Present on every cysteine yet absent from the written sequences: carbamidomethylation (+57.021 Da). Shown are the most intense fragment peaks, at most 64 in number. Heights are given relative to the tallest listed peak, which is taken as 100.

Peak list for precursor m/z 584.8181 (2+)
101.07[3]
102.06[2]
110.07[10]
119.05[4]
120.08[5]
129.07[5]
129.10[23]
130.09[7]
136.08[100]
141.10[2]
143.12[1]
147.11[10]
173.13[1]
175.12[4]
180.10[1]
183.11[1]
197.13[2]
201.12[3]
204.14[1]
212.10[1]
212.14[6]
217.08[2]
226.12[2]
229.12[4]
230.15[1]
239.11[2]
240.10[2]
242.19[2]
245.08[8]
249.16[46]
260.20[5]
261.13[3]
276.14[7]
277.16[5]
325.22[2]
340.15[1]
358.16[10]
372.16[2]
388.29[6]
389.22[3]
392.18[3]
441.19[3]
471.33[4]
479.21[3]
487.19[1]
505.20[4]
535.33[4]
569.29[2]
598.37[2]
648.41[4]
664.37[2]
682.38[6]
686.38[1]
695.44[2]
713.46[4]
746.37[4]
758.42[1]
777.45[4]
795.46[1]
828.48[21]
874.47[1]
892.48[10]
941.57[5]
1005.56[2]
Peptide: YLDELM(ox)KLK, firm
Mods: oxidation on M6 | Chemical formula: C53H89N11O16S | Theoretical neutral mass: 1167.6209 Da | Bonds covered: 8 of 8 | Protein's organism: Homo sapiens | Precursor neutral mass: 1167.622 Da
Ions assigned: immonium E (102.06); y1-H2O (129.10); y1-NH3 (130.09); immonium Y (136.08); y1 (147.11); internal LD-CO (201.12); internal DE-CO (217.08); internal LD (229.12); y2-H2O (242.19); internal DE (245.08); a2 (249.16); y2 (260.20); internal LM(ox) (261.13); internal M(ox)K (276.14); b2 (277.16); internal LDE-H2O (340.15); internal LDE (358.16); y3 (388.29); internal LM(ox)K (389.22); b3 (392.18); y4-CH4SO (471.33); internal DELM(ox) (505.20); y4 (535.33); y5 (648.41); y6-CH4SO (713.46); y6 (777.45); y7-CH4SO (828.48); y7-H2O (874.47); y7 (892.48); y8-CH4SO (941.57); y8 (1005.56)

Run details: Sample origin: Homo sapiens. The peptides result from digestion with trypsin. Precursor fragmentation: HCD.